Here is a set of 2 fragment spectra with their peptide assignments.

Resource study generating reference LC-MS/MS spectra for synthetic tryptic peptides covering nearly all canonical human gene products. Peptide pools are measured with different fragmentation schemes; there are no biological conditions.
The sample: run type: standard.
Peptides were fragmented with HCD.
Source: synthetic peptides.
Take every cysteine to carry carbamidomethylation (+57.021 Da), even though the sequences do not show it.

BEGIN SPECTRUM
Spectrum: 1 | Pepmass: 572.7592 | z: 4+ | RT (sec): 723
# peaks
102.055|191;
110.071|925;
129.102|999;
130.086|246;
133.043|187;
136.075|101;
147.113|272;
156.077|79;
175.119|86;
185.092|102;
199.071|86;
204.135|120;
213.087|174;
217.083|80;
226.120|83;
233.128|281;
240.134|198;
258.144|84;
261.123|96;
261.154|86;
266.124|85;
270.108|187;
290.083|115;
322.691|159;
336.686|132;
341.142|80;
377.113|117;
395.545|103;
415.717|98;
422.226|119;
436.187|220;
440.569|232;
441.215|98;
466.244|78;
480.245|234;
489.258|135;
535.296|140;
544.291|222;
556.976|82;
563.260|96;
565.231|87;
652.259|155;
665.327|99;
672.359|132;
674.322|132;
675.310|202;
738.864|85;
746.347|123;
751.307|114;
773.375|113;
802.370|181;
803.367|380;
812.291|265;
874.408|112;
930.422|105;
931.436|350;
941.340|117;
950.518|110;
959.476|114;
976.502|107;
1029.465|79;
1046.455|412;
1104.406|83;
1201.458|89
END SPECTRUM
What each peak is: E immonium = 102.06; H immonium = 110.07; y1-18 = 129.10; y1-17 = 130.09; C(cam) immonium = 133.04; Y immonium = 136.08; y1 = 147.11; y2-18 = 258.14; b2 = 266.12; b5(2+) = 336.69; internal ECS = 377.11; b10(3+) = 395.55; b7(2+) = 415.72; b3 = 422.23; y3 = 436.19; b8(2+) = 480.25; b9-18(2+) = 535.30; b9(2+) = 544.29; y4 = 565.23; y5 = 652.26; b5 = 672.36; b12(2+) = 738.86; y6 = 812.29; y7 = 941.34; b8 = 959.48; y8 = 1104.41; y9 = 1201.46
Call: HQRIHTGEKPYECSECEK
Assignment confidence: 0.99
Other contenders: none close
PTMs: only the fixed ones

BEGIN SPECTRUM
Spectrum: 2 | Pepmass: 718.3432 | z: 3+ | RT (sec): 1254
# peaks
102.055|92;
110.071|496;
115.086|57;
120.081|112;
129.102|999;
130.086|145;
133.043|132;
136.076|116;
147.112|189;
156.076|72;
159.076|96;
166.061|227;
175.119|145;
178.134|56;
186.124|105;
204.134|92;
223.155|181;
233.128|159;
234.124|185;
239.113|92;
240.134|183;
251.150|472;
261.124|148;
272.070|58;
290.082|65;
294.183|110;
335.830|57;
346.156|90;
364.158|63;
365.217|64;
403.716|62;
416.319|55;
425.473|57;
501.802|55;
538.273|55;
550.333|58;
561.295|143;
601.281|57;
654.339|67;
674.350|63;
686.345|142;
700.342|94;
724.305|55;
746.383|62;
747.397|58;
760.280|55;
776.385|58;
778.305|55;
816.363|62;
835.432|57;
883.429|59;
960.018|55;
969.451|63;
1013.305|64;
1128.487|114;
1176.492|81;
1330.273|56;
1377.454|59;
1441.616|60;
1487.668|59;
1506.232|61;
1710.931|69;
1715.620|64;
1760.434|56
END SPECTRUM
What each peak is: E immonium = 102.06; H immonium = 110.07; F immonium = 120.08; y1-18 = 129.10; y1-17 = 130.09; C(cam) immonium = 133.04; Y immonium = 136.08; y1 = 147.11; a2 = 223.16; b2 = 251.15; y2 = 294.18; internal CGK = 346.16; y3 = 365.22; y5 = 550.33; y15(3+) = 601.28; b7-17 = 746.38; internal PYVCEE = 778.31; y9 = 1128.49; y12 = 1487.67
Call: IHTGEKPYVCEECGKAFK
Assignment confidence: 0.90
Other contenders: none close
PTMs: only the fixed ones